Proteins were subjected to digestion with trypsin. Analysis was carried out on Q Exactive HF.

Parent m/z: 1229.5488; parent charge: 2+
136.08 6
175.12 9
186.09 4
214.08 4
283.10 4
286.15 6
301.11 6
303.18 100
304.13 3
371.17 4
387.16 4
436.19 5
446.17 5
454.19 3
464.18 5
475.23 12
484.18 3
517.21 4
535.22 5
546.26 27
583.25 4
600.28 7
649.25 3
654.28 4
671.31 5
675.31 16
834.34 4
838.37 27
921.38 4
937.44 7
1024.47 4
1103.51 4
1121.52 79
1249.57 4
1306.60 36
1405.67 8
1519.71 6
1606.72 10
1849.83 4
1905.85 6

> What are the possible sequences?
- SGSSYAGGGQSNVGQPSVYEAGDQR (0.99)

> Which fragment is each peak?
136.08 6 Y immonium
175.12 9 y1
186.09 4 internal GQ
214.08 4 b3-18
283.10 4 ?
286.15 6 y2-17
301.11 6 b4-18
303.18 100 y2
304.13 3 ?
371.17 4 ?
387.16 4 internal GQSN
436.19 5 ?
446.17 5 ?
454.19 3 ?
464.18 5 b5-18
475.23 12 y4
484.18 3 ?
517.21 4 ?
535.22 5 b6-18
546.26 27 y5
583.25 4 ?
600.28 7 ?
649.25 3 b8-18
654.28 4 ?
671.31 5 ?
675.31 16 y6
834.34 4 b10-18
838.37 27 y7
921.38 4 b11-18
937.44 7 y8
1024.47 4 y9
1103.51 4 y10-18
1121.52 79 y10
1249.57 4 y11
1306.60 36 y12
1405.67 8 y13
1519.71 6 y14
1606.72 10 ?
1849.83 4 ?
1905.85 6 y19

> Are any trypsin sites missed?
No.